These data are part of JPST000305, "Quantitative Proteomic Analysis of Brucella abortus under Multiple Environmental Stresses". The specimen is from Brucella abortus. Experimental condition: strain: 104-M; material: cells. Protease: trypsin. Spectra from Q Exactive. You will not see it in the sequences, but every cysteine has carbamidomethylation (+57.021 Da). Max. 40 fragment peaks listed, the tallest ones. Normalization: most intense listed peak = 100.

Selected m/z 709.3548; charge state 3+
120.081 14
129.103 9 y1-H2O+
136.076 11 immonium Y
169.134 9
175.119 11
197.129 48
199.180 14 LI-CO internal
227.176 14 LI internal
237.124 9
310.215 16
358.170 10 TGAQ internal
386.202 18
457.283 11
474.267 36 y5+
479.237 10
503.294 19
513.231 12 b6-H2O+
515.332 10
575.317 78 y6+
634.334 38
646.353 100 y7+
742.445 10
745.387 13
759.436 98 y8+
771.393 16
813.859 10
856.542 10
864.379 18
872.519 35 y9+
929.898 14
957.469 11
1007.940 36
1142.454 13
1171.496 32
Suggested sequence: GDSGTIYTCDALIIATGAQAK (confidence 90%)
Chemical formula: C90H148N24O33S
Matched intensity: 51%
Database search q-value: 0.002
Taxon: Brucella abortus